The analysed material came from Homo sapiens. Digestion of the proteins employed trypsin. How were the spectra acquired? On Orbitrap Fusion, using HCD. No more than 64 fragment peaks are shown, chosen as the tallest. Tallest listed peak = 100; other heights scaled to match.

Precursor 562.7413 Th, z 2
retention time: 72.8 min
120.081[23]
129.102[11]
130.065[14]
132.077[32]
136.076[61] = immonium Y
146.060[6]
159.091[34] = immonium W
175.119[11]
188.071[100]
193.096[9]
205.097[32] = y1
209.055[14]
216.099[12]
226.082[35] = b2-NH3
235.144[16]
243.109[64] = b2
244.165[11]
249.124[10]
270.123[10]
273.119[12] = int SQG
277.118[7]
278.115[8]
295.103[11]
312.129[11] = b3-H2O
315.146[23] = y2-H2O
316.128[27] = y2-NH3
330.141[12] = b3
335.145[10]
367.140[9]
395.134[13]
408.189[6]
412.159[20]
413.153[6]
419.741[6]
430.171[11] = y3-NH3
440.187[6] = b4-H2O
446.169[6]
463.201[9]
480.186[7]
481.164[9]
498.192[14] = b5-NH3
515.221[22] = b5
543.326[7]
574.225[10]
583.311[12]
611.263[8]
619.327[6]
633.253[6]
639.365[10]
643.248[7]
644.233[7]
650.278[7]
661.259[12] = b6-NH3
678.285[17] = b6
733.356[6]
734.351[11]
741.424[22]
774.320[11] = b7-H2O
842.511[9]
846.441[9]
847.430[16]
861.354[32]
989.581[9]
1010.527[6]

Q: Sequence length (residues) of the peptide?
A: 9 residues in total.

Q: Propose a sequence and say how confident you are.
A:
#1 NQSQGYNQW - 0.99

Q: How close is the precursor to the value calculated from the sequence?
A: Compared with the calculated m/z (562.7414), the error amounts to -0.2 ppm.